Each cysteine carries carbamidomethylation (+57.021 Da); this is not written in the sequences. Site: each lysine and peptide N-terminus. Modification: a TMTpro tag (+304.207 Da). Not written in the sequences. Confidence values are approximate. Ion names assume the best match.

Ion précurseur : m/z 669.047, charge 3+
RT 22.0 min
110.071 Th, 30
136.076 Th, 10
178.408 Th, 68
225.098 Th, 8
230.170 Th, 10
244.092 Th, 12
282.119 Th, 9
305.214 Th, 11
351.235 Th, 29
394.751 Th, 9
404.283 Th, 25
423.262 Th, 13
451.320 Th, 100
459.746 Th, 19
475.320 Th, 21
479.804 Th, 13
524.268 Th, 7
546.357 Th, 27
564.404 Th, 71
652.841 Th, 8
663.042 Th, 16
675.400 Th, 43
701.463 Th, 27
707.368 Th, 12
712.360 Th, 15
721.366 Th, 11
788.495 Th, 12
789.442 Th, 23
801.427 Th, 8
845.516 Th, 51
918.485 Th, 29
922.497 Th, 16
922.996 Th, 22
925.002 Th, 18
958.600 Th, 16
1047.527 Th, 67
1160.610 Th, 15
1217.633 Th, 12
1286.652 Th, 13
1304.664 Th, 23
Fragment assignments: 451.32 is y1 | 564.40 is y2 | 701.46 is y3 | 351.24 is y3++ | 788.50 is y4 | 394.75 is y4++ | 845.52 is y5 | 423.26 is y5++ | 958.60 is y6 | 479.80 is y6++ | 801.43 is y12++ | 404.28 is b1 | 475.32 is b2 | 546.36 is b3 | 675.40 is b4 | 789.44 is b5 | 918.49 is b6 | 1047.53 is b7 | 1160.61 is b8 | 1217.63 is b9 | 1304.66 is b10 | 721.37 is b11++ | 1286.65 is b10-H2O | 712.36 is b11-H2O++ | 663.04 is prec-H2O+++ | 225.10 is int. SH | 244.09 is int. EN | 282.12 is int. GSH | 110.07 is immonium H | 305.21 is tag ion
Top candidate: VAAENEEIGSHIK, probability 0.99
Mods: only the fixed ones | Share of listed intensity explained: 80% | Bond coverage: 12 of 12 | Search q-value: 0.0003 | From protein: Talin-1 (TLN1, Q9Y490) | Observed mass: 2004.119 Da

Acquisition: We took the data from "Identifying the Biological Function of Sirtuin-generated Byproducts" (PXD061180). Material from Homo sapiens was analysed. The sample: strain: HCT116; material: cell lysate; extract: soluble fraction after 48-58 °C heat gradient; multiplexed treatments: water control, O-acetyl-ADP-ribose, ADP-ribose, nicotinamide, NAD, AMP (1 mM each). The protein sample was treated with trypsin for digestion. Tandem mass spectra were obtained on Orbitrap Fusion Lumos by means of HCD fragmentation.